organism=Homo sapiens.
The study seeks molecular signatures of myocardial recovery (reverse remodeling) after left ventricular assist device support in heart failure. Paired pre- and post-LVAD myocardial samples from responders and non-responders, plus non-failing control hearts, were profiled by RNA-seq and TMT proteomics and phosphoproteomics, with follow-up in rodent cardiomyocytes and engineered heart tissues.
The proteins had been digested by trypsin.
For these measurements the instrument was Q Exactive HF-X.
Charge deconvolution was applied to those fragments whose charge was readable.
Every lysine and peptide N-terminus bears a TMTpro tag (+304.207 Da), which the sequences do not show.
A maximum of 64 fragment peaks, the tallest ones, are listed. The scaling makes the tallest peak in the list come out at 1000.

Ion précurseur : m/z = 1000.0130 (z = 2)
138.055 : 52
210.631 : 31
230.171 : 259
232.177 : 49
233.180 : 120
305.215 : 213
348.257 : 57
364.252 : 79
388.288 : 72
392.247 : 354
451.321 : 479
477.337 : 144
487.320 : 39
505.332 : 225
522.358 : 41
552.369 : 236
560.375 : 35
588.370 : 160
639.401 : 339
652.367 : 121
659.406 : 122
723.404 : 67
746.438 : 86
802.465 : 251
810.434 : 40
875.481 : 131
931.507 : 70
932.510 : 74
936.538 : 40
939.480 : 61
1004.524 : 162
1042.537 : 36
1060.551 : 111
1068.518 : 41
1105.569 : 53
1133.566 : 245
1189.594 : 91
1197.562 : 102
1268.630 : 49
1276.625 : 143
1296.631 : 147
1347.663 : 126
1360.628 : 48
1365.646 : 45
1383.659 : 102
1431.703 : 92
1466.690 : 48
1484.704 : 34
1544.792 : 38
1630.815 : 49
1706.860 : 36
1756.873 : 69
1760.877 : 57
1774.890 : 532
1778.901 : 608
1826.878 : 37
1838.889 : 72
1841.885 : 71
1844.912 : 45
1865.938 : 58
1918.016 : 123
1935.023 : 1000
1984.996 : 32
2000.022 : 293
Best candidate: SLM(+15.99)ASEEEYSTK, 99%
PTMs: oxidation on M3 | Formula: C73[13C]14H141N15[15N]4O31S | Precursor error: +0.1 ppm | Explained intensity: 53% | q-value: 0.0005 | Order not fixed by the main ion series: none
Labelled peaks:
305.215 → whole tag
364.252 → a1+
392.247 → b1+
451.321 → y1+
477.337 → a2+
487.320 → b2-H2O+
505.332 → b2+
552.369 → y2+
588.370 → b3-CH4SO+
639.401 → y3+
652.367 → b3+
659.406 → b4-CH4SO+
723.404 → b4+
746.438 → b5-CH4SO+
802.465 → y4+
810.434 → b5+
875.481 → b6-CH4SO+
931.507 → y5+
932.510 → y5+ M+1
939.480 → b6+
1004.524 → b7-CH4SO+
1042.537 → y6-H2O+
1060.551 → y6+
1068.518 → b7+
1133.566 → b8-CH4SO+
1189.594 → y7+
1197.562 → b8+
1276.625 → y8+
1296.631 → b9-CH4SO+
1347.663 → y9+
1360.628 → b9+
1383.659 → b10-CH4SO+
1484.704 → b11-CH4SO+